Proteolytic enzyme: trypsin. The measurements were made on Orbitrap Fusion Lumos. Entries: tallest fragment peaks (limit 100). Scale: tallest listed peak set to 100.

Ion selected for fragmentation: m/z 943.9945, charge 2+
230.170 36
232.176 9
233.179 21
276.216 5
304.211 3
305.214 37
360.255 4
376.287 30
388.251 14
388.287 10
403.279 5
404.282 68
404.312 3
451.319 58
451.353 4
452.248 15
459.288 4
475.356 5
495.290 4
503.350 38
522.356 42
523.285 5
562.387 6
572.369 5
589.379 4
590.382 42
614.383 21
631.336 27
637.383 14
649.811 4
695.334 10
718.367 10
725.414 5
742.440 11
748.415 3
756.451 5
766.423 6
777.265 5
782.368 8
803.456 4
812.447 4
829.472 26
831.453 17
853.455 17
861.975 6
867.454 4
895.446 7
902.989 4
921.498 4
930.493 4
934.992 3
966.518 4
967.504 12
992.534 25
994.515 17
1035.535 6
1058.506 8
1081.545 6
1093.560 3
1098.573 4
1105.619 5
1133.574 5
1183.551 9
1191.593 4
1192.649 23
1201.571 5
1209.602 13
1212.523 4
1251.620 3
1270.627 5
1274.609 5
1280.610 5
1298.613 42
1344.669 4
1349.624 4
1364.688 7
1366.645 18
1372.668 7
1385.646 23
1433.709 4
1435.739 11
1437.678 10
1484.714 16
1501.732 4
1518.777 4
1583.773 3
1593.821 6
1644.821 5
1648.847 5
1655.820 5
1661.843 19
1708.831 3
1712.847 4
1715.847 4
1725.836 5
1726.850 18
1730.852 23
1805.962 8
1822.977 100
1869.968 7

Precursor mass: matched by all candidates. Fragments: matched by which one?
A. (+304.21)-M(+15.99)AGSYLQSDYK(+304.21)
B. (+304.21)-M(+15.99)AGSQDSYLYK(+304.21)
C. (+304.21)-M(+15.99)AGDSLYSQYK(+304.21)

C = (+304.21)-M(+15.99)AGDSLYSQYK(+304.21).

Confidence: almost certain
Ion assignments:
451.319 y1
614.383 y2
742.440 y3
829.472 y4
992.534 y5
1105.619 y6
1192.649 y7
1364.688 y9
1435.739 y10
718.367 y10 2+
452.248 b1
523.285 b2
695.334 b4
782.368 b5
895.446 b6
1058.506 b7
725.414 y3-NH3
812.447 y4-NH3
459.288 b2-CH4SO
631.336 b4-CH4SO
831.453 b6-CH4SO
994.515 b7-CH4SO
1081.545 b8-CH4SO
1209.602 b9-CH4SO
1372.668 b10-CH4SO
495.290 a2
867.454 a6
934.992 parent-H2O 2+
305.214 tag ion